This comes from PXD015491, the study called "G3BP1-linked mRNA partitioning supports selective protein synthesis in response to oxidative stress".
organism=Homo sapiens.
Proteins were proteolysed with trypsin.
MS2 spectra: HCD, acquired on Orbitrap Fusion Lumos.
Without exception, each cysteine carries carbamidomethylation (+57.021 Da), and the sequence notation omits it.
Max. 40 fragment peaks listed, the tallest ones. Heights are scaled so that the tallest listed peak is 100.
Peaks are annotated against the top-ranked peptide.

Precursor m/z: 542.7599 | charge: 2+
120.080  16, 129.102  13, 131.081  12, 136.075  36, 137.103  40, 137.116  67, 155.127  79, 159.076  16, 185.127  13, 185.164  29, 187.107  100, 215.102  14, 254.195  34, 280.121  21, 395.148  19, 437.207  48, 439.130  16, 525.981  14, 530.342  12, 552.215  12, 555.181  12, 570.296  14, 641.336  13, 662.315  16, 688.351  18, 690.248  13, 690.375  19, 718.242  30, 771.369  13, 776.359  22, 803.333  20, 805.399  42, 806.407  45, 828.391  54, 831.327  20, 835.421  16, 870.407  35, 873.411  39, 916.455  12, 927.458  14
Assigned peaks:
* 155.127 = y1+ +K(+8)
* 254.195 = y2+ +V
* 530.342 = y4+ +YL
* 555.181 = b4+
* 718.242 = b5+ +Y
* 831.327 = b6+ +L
* 137.116 = y1-H2O+
* 690.248 = a5+
* 803.333 = a6+
* 136.075 = imm. Y
Candidates, best first:
#1 DM(ox)EYYLVK(+8), 95%
Modified residues: oxidation on M2 and a heavy SILAC label on K8
Elemental formula: C43[13C]6H73N7[15N]2O16S
Calculated monoisotopic mass: 1083.5038 Da
Intensity explained: 30%
Bond coverage: 4 of 7
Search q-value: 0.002
Protein: Histone-lysine N-methyltransferase SUV39H2 (SUV39H2, Q9H5I1)
Measured neutral mass: 1083.505 Da